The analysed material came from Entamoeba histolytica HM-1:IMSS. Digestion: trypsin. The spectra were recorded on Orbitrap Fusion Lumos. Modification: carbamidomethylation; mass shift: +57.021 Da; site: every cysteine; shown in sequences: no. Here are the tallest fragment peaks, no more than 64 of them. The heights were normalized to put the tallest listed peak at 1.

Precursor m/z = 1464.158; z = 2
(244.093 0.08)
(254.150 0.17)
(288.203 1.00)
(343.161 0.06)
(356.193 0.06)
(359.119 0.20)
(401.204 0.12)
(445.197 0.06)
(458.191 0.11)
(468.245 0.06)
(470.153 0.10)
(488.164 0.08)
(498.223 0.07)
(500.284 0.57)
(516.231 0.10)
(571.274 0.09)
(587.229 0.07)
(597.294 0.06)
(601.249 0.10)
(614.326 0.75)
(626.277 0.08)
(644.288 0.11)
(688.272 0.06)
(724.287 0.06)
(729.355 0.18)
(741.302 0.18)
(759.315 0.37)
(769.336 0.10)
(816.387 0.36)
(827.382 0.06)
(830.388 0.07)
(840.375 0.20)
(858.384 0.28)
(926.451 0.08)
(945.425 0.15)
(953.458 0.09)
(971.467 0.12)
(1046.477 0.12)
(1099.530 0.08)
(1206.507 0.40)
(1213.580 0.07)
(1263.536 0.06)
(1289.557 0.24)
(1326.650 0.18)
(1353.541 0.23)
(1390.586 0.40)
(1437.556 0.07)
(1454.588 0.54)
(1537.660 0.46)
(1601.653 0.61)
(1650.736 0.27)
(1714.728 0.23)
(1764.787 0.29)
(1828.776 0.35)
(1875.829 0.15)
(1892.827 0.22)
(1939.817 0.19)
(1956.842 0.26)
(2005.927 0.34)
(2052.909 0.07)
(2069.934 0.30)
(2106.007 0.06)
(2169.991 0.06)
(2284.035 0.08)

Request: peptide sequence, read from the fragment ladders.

A neutral mass of 2926.301 Da follows from the precursor at m/z 1464.158 with charge 2+.

Starting from water plus a proton (19.018), the y series reads from the C-terminus:
y2 288.203: +269.185 = a mass that would fit L/I + R
y4 500.284: +212.081 = a mass that would fit D + P
y5 614.326: +114.042 = N
y6 729.355: +115.029 = D
y7 816.387: +87.032 = S
y8 945.425: +129.038 = E
y9 1046.477: +101.052 = T
y10 1206.507: +160.030 = C(+57.02)
y11 1353.541: +147.034 = M(+15.99)
y12 1454.588: +101.047 = T
y13 1601.653: +147.065 = F
y14 1714.728: +113.075 = L/I
y15 1828.776: +114.048 = N
y16 1956.842: +128.066 = Q
y17 2069.934: +113.092 = L/I
y19 2284.035: +214.101 = a mass that would fit D + V
Gap from the last y ion to MH+: 643.27 = residues not identified by this step

The b ladder begins at 1.007 (a proton) and is read from the N-terminus:
b? 401.204: +400.197 = residues not identified by this step
b? 516.231: +115.027 = D
b? 644.288: +128.057 = Q
b? 759.315: +115.027 = D
b? 858.384: +99.069 = V
b? 971.467: +113.083 = L/I
b? 1099.530: +128.063 = Q
b? 1213.580: +114.050 = N
b? 1326.650: +113.070 = L/I

Putting the steps together: [400.197 Da]DQDVLQNLFTM[+15.9949]CTESDN[212.081 Da][269.185 Da]. This is not a full sequence. Leu and Ile weigh the same, so both are written L.

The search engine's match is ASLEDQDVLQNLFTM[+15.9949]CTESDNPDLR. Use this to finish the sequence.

ASLE weighs 400.196, for the gap of 400.197.
PD weighs 212.080, for the gap of 212.081.
LR weighs 269.185, for the gap of 269.185.
The peptide's calculated mass is 2926.296 Da.

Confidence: near certain
Peak annotations: 288.203 -> y2, 614.326 -> y5, 1601.653 -> y13, 500.284 -> y4, 1454.588 -> y12, 1537.660 -> y13-CH4SO, 1206.507 -> y10, 1390.586 -> y12-CH4SO, 759.315 -> b7, 816.387 -> y7, 1828.776 -> y15, 2005.927 -> y17-CH4SO, 2069.934 -> y17, 1764.787 -> y15-CH4SO, 858.384 -> b8, 1650.736 -> y14-CH4SO, 1956.842 -> y16, 1714.728 -> y14, 1353.541 -> y11, 359.119 -> internal-DQD, 840.375 -> b8-H2O, 1939.817 -> y16-NH3, 1326.650 -> b12, 729.355 -> y6, 741.302 -> b7-H2O, 254.150 -> b3-H2O, 945.425 -> y8, 401.204 -> b4, 1046.477 -> y9, 971.467 -> b9, 644.288 -> b6, 458.191 -> internal-DQDV, 516.231 -> b5, 953.458 -> b9-H2O, 1099.530 -> b10, 626.277 -> b6-H2O, 488.164 -> internal-EDQD, 2284.035 -> y19, 244.093 -> internal-DQ, 498.223 -> b5-H2O, 830.388 -> a8, 2052.909 -> y17-NH3, 1213.580 -> b11, 1437.556 -> y12-NH3, 597.294 -> y5-NH3, 343.161 -> internal-QDV, 445.197 -> internal-SLED, 356.193 -> internal-LQN